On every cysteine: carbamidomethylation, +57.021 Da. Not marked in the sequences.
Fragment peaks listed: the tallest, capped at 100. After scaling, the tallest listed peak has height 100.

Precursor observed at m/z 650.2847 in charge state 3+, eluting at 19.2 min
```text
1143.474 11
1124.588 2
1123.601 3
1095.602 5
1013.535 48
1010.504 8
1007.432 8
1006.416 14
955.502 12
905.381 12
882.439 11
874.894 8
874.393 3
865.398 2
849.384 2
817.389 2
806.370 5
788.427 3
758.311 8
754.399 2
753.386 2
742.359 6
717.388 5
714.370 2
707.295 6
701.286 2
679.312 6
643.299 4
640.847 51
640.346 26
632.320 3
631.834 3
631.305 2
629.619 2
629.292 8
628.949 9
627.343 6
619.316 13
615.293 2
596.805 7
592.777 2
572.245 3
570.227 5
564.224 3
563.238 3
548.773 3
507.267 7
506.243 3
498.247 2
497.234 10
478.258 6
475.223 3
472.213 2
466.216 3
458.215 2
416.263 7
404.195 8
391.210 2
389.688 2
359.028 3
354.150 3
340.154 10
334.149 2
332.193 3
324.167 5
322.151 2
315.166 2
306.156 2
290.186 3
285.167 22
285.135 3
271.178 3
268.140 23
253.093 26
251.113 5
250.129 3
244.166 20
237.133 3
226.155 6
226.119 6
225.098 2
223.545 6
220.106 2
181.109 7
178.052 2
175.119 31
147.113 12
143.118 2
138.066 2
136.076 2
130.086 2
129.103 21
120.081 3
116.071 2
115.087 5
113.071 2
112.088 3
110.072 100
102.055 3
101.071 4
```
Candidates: {"HDVM(ox)AHVHTFGHCCPK": "99%"}
Modifications: oxidation on M4
Formula: C82H121N27O23S3
Precursor error: +1.6 ppm
Intensity explained: 39%
Bonds covered: 12 of 15
Source protein: Adenylosuccinate lyase (ADSL, P30566)
Residues: 86-101
Residues whose order the peaks leave open: H1-D2, V3-A5
Identified fragments: 110.072 is immonium H, 120.081 is immonium F, 129.103 is y1-H2O, 130.086 is y1-NH3, 147.113 is y1, 225.098 is a2, 226.155 is y2-H2O, 244.166 is y2, 253.093 is b2, 324.167 is a3, 334.149 is b3-H2O, 354.150 is b6++, 404.195 is y3, 472.213 is b8++, 563.238 is y9-H2O++, 564.224 is y4, 570.227 is b5, 572.245 is y9++, 628.949 is prec-CH4SO+++, 643.299 is b6-CH4SO, 701.286 is y5, 707.295 is b6, 742.359 is b7-CH4SO, 758.311 is y6, 806.370 is b7, 905.381 is y7, 1006.416 is y8, 1143.474 is y9

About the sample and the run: The sample material stems from Homo sapiens. Sample conditions: material: liver tissue; method: LC-MS/MS, Q Exactive HF. The sample was digested using trypsin. Fragmentation was carried out by HCD.